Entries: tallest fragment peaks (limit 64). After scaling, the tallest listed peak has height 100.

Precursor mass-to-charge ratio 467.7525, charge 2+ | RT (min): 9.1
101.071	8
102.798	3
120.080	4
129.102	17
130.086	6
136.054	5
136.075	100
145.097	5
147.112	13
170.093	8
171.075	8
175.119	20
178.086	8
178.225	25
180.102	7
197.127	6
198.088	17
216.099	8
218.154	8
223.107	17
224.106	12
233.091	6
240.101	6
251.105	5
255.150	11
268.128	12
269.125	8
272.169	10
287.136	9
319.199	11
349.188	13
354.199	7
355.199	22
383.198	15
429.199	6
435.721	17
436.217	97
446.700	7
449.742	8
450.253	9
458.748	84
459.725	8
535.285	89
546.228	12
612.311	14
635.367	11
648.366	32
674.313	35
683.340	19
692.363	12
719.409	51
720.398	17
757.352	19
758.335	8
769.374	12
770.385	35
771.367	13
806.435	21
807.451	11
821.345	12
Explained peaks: 175.12 y1 +R | 349.19 y3 +SS | 436.22 y4 +S | 535.29 y5 +V | 648.37 y6 +L | 719.41 y7 +A | 806.44 y8 +S | 216.10 b2 +QS | 287.14 b3 +A | 198.09 b2-H2O | 269.13 b3-H2O | 383.20 b4-NH3 | 101.07 a1 | 458.75 precursor-H2O++
Rank 1: QSALVSSSR
Posterior probability: 99%
Modified residues: none | Theoretical neutral mass: 933.4880 Da | Mass error: +2.7 ppm | Cleavages seen: 7 of 8 | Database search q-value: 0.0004 | From protein: Uncharacterized protein (I4F81_004194, A0ACC3BVA9) | Location: 3-11 | Precursor neutral mass: 933.490 Da | Residues whose order the peaks leave open: none

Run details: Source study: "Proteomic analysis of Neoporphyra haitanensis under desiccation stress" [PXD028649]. The sample was prepared from Pyropia haitanensis. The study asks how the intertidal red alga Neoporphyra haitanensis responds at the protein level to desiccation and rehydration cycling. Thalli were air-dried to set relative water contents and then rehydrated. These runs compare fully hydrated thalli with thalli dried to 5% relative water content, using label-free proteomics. The sample: material: thalli; treatment: hydrated (control). The digestion used trypsin. How were the spectra acquired? On Orbitrap Fusion Lumos, using HCD.